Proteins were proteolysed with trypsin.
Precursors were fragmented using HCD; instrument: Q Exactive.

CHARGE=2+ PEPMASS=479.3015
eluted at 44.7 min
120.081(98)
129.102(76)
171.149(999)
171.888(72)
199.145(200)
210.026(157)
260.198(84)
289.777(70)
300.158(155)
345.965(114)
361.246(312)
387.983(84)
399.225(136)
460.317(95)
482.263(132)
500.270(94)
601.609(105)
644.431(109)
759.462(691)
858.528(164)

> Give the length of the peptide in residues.
Peptide length = 9 residues.

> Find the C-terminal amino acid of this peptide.
Lysine, written K.

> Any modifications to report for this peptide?
Negative.

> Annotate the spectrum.
y2 +LK = 260.198 | y3 +T = 361.246 | y4 +V = 460.317 | y6 +AL = 644.431 | y7 +D = 759.462 | y8 +V = 858.528 | b2 +VV = 199.145 | y1-H2O = 129.102 | a2 = 171.149 | internal DAL = 300.158 | internal VDAL = 399.225

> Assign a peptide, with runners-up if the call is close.
VVDALVTLK
Chance of being right: 0.99

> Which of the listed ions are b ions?
b2.

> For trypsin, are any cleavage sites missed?
No.

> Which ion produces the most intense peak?
You are looking at a2 at m/z 171.149, which corresponds to the first 2 residues (VV), charge 1+, minus CO.

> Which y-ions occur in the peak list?
y2, y3, y4, y6, y7 and y8.